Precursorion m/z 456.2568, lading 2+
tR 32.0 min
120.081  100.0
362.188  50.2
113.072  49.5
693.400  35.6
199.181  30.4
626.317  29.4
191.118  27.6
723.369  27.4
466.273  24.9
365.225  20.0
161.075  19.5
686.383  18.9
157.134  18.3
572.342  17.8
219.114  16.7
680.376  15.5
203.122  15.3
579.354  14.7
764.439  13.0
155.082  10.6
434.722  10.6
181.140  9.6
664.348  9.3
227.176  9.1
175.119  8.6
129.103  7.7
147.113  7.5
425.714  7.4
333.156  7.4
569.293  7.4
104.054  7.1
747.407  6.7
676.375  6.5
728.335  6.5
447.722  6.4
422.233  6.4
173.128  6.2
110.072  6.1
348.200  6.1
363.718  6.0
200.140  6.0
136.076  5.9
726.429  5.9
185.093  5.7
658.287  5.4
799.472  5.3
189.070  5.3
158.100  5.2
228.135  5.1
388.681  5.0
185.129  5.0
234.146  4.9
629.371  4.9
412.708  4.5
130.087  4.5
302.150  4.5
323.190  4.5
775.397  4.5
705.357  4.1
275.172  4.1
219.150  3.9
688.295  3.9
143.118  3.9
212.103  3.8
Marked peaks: y1 +R(+6.02) 181.14, y3 +PS 365.23, y4 +T 466.27, y5 +L 579.35, y6 +N 693.40, y7 +A 764.44, b2 +FA 219.11, b3 +N 333.16, y3-NH3 348.20, y6-NH3 676.38, y7-NH3 747.41, a2 191.12, immonium F 120.08
Likeliest peptide: FANLTPSR(+6.02), near certain
Molecular formula: C34[13C]6H64N12O12
Cleavages seen: 6 of 7
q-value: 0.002
Species: Homo sapiens
Precursor neutral mass: 910.499 Da
Order not fixed by the main ion series: P6-S7

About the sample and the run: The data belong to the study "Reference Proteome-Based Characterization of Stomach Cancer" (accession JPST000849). Species: Homo sapiens. Experimental condition: strain: SNU-16; material: cells; health: stomach cancer; fraction: fraction 6. Enzyme: trypsin. Recorded with HCD fragmentation (instrument: Q Exactive).